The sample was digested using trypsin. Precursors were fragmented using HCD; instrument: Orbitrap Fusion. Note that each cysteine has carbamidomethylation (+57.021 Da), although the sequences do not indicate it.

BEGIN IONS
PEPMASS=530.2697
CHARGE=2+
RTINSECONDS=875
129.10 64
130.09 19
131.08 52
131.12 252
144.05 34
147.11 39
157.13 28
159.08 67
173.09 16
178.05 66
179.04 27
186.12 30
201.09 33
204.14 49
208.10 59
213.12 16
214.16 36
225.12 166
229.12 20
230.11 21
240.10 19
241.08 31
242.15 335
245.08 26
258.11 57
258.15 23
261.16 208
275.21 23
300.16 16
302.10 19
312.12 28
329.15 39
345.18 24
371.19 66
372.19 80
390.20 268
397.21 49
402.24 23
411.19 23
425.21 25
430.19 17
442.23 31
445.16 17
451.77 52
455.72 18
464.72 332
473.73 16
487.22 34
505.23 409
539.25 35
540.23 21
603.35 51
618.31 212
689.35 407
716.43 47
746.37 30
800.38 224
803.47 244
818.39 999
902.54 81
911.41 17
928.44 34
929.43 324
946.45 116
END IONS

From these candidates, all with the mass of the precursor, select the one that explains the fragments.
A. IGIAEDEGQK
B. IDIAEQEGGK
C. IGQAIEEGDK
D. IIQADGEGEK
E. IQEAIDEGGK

E, i.e. IQEAIDEGGK. Series b and y, matched ions: 3 for A, 7 for B, 3 for C, 3 for D and 14 for E.

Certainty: 0.99
Ions assigned:
* 129.10 = y(1)-H2O
* 130.09 = y(1)-NH3
* 147.11 = y(1)
* 173.09 = internal EA-CO
* 186.12 = y(2)-H2O
* 201.09 = internal EA
* 204.14 = y(2)
* 214.16 = a(2)
* 225.12 = b(2)-NH3
* 229.12 = internal ID
* 230.11 = internal QE-CO
* 240.10 = internal QE-H2O
* 242.15 = b(2)
* 245.08 = internal DE
* 258.11 = internal QE
* 261.16 = y(3)
* 300.16 = internal AID
* 302.10 = internal DEG
* 329.15 = internal QEA
* 345.18 = y(7)^2+
* 371.19 = b(3)
* 372.19 = y(4)-H2O
* 390.20 = y(4)
* 425.21 = b(4)-NH3
* 442.23 = b(4)
* 464.72 = y(9)-H2O^2+
* 473.73 = y(9)^2+
* 487.22 = y(5)-H2O
* 505.23 = y(5)
* 618.31 = y(6)
* 689.35 = y(7)
* 800.38 = y(8)-H2O
* 818.39 = y(8)
* 928.44 = y(9)-H2O
* 929.43 = y(9)-NH3
* 946.45 = y(9)